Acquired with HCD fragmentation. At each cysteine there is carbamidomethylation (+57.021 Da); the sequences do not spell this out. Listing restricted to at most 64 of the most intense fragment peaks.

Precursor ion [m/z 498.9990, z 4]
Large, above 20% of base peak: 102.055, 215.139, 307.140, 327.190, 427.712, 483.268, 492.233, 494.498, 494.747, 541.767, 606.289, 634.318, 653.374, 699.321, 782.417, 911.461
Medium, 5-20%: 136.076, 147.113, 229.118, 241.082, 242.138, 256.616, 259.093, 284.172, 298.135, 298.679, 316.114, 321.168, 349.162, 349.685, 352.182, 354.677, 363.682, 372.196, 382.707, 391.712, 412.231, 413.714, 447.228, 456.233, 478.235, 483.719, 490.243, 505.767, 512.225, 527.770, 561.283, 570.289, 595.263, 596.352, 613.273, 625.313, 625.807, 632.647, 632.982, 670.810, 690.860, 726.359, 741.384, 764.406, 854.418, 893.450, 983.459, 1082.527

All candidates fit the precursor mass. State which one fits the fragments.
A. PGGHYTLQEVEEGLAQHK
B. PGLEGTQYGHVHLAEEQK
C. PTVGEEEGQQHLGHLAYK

A (PGGHYTLQEVEEGLAQHK).

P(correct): 99%
Fragment assignments: y1 (147.113) | y2 (284.172) | y3 (412.231) | y4 (483.268) | y4++ (242.138) | y5 (596.352) | y5++ (298.679) | y6 (653.374) | y6++ (327.190) | y7 (782.417) | y7++ (391.712) | y8 (911.461) | y8++ (456.233) | y9++ (505.767) | y10++ (570.289) | y11++ (634.318) | y12++ (690.860) | y13++ (741.384) | y17+++ (632.647) | b4 (349.162) | b5 (512.225) | b5++ (256.616) | b6 (613.273) | b6++ (307.140) | b7 (726.359) | b7++ (363.682) | b8 (854.418) | b8++ (427.712) | b9 (983.459) | b9++ (492.233) | b10 (1082.527) | b10++ (541.767) | b11++ (606.289) | b12++ (670.810) | b13++ (699.321) | y7-H2O (764.406) | y7-H2O++ (382.707) | y8-H2O (893.450) | y8-H2O++ (447.228) | y10-H2O++ (561.283) | y11-H2O++ (625.313) | y11-NH3++ (625.807) | b6-H2O (595.263) | b6-H2O++ (298.135) | b7-H2O++ (354.677) | b9-NH3++ (483.719) | a4 (321.168) | precursor-H2O++++ (494.498) | precursor-NH3++++ (494.747) | int. TL (215.139) | int. EV (229.118) | int. EE-H2O (241.082) | int. EE (259.093) | int. EEG (316.114) | immonium E (102.055) | immonium Y (136.076) | y17+++ iso1 (632.982)